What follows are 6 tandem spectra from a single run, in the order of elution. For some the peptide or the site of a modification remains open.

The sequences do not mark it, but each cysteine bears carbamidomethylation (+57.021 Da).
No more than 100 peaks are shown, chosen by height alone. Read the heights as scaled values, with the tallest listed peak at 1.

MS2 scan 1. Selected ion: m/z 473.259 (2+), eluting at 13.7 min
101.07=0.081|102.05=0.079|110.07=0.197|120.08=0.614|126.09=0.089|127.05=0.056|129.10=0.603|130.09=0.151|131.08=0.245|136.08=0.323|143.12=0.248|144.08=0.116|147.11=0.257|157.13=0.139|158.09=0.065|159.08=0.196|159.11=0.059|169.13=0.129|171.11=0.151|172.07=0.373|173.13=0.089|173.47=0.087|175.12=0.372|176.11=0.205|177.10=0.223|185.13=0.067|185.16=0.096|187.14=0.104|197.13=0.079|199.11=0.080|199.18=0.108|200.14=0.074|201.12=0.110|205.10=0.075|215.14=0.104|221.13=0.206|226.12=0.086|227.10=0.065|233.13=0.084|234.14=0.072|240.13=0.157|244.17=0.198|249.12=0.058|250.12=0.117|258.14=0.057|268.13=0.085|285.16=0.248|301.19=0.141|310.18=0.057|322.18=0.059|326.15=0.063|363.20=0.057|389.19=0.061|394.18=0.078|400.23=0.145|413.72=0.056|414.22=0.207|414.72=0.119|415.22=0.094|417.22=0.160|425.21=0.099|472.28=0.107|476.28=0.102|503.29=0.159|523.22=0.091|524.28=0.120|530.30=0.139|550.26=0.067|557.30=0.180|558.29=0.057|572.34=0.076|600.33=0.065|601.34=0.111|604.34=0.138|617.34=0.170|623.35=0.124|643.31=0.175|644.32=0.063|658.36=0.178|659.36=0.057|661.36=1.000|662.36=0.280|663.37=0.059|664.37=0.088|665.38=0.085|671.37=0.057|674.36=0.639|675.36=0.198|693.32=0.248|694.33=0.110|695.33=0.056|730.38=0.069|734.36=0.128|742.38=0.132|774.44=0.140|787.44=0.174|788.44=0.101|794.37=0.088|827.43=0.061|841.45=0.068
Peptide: NGIGTGSIAR
How sure: good, 85%
Competing matches: other (speculative, 15%)
Identified fragments: 175.12 (y1) | 503.29 (y5) | 604.34 (y6) | 661.36 (y7) | 774.44 (y8) | 172.07 (b2) | 285.16 (b3) | 158.09 (y1-NH3) | 322.18 (y7-H2O^2+) | 268.13 (b3-NH3) | 425.21 (b5-H2O) | 144.08 (a2) | 240.13 (internal-GSI-H2O) | 258.14 (internal-GSI) | 662.36 (y7 isotope) | 663.37 (y7 2nd isotope)
Probable co-eluting peptide: GDLGAIQNR [z=2] - 417.22 (y3) | 530.30 (y4) | 601.34 (y5) | 658.36 (y6)

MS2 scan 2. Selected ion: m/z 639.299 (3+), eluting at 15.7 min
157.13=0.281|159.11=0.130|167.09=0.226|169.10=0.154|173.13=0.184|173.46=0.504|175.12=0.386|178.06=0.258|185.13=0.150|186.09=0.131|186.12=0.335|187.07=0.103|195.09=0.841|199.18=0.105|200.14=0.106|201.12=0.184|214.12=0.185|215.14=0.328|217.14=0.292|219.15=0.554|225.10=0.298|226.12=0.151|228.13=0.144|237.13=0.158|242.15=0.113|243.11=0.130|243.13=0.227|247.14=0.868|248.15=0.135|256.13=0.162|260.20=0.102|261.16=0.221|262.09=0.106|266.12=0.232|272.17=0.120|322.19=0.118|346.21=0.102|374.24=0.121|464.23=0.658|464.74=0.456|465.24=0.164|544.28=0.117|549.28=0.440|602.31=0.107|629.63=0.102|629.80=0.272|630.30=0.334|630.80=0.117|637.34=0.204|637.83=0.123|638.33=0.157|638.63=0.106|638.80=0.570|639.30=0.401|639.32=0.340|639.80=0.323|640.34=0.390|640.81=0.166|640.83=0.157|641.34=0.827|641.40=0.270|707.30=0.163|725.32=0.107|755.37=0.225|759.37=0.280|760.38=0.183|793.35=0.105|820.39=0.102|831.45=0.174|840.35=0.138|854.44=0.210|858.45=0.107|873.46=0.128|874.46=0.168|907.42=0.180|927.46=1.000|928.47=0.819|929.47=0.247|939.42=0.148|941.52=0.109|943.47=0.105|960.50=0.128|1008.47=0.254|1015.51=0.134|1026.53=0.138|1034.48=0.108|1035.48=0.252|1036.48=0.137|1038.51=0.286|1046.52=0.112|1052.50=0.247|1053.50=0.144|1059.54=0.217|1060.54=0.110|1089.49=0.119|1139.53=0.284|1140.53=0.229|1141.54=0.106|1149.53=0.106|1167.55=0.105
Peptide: unassigned

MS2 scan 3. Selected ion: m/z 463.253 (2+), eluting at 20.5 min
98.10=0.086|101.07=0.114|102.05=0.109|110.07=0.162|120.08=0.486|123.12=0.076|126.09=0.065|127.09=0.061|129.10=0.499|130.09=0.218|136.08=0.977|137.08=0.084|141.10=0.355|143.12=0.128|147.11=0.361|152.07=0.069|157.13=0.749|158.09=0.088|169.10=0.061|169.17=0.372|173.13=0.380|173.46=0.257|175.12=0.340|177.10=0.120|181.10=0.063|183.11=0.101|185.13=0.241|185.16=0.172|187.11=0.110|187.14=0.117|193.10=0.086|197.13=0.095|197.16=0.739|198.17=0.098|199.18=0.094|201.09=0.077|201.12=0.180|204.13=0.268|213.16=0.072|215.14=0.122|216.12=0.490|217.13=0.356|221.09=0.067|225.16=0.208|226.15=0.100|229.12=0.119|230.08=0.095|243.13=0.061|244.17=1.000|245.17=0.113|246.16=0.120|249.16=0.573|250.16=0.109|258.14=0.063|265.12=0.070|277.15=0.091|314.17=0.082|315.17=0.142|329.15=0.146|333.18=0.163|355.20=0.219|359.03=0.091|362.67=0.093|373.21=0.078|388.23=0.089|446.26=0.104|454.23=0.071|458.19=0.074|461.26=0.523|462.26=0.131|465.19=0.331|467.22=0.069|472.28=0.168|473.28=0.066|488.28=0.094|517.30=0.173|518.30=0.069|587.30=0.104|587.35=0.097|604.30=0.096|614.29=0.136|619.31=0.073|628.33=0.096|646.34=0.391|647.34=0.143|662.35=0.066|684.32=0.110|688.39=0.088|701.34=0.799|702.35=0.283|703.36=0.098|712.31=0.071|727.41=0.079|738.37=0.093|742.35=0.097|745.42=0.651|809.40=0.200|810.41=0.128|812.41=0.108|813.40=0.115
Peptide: APVADVEPK
How sure: good, 90%
Competing matches: none close
Identified fragments: 147.11 (y1) | 244.17 (y2) | 373.21 (y3) | 472.28 (y4) | 587.30 (y5) | 169.10 (b2) | 454.23 (b5) | 129.10 (y1-H2O) | 130.09 (y1-NH3) | 226.15 (y2-H2O) | 355.20 (y3-H2O) | 141.10 (a2) | 102.05 (E immonium) | 245.17 (y2 isotope) | 473.28 (y4 isotope)

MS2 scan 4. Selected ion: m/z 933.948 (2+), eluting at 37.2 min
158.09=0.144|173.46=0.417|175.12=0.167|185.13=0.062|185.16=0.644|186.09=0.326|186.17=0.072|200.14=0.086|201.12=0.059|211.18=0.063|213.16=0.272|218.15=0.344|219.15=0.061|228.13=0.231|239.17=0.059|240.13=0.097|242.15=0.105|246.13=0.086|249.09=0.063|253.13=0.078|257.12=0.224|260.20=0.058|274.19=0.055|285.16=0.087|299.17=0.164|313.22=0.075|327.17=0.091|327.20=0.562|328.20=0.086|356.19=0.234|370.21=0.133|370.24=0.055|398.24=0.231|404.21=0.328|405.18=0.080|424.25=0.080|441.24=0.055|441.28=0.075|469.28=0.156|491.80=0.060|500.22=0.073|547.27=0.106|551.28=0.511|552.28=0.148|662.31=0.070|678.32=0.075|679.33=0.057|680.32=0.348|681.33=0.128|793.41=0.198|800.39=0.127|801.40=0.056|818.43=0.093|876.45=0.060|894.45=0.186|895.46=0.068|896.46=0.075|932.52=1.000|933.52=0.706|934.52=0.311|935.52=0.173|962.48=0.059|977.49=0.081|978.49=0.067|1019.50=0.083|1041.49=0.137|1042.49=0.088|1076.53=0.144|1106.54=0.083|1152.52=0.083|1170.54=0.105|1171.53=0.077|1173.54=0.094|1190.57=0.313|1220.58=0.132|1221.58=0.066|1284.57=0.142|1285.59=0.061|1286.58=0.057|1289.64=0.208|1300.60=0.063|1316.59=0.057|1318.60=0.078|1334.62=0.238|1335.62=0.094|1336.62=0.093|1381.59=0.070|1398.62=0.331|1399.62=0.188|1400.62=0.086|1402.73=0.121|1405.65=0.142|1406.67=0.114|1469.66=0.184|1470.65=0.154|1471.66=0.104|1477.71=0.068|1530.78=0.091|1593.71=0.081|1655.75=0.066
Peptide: not identified

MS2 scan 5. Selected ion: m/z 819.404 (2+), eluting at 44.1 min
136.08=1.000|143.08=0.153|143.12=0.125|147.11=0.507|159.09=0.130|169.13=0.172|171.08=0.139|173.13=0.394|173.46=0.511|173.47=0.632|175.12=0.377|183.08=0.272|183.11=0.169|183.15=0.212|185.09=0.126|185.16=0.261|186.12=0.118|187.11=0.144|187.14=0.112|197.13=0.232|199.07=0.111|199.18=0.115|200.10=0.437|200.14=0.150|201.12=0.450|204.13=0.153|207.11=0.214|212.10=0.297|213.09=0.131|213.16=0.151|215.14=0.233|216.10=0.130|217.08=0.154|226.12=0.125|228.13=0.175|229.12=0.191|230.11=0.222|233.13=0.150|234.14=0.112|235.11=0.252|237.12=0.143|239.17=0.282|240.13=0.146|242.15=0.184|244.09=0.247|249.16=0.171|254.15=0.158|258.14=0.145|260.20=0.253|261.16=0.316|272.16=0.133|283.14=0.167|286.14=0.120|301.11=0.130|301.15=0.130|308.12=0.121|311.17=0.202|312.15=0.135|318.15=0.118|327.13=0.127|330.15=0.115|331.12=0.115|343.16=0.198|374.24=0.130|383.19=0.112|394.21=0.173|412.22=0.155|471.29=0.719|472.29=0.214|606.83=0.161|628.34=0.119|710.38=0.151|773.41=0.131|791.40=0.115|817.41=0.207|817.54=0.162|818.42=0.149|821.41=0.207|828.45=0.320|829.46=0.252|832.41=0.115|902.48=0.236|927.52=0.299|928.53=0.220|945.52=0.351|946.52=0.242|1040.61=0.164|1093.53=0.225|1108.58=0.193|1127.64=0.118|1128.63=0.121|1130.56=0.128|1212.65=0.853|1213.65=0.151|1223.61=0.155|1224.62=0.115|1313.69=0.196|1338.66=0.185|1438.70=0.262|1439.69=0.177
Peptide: AQTNDYSDQIEILK
How sure: good, 95%
Competing matches: none close
Identified fragments: 147.11 (y1) | 260.20 (y2) | 945.52 (y8) | 1108.58 (y9) | 1223.61 (y10) | 1438.70 (y12) | 200.10 (b2) | 301.15 (b3) | 927.52 (y8-H2O) | 183.08 (b2-NH3) | 283.14 (b3-H2O) | 136.08 (Y immonium) | 928.53 (y8-H2O isotope) | 946.52 (y8 isotope) | 1224.62 (y10 isotope) | 1439.69 (y12 isotope)

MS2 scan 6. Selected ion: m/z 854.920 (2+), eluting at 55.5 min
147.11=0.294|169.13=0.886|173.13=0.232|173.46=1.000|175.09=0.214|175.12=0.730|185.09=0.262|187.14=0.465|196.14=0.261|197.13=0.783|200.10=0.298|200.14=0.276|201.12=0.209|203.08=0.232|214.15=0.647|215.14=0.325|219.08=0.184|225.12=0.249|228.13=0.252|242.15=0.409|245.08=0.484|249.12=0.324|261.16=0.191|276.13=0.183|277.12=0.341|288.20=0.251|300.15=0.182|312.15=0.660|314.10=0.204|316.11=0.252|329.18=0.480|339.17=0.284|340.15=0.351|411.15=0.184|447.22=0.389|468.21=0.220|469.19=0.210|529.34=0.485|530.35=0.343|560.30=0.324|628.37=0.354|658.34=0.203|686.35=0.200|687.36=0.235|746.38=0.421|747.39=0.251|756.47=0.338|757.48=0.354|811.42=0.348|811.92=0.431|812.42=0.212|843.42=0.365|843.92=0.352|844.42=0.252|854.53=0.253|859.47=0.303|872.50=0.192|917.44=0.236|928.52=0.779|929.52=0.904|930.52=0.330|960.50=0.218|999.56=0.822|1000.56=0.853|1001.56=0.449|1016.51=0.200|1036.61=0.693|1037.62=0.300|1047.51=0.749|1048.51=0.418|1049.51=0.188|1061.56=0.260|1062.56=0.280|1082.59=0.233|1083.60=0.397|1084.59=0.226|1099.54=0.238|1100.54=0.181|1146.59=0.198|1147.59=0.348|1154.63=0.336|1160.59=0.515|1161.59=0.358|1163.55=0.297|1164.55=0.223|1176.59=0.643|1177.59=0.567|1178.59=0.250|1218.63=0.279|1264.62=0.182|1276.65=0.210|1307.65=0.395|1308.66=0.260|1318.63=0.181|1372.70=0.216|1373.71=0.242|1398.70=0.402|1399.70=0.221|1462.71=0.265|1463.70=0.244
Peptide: unidentified

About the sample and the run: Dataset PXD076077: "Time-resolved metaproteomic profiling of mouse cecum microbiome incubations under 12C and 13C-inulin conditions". Protein cleavage by trypsin. The mass spectrometer used was Orbitrap Fusion, with HCD as the fragmentation method.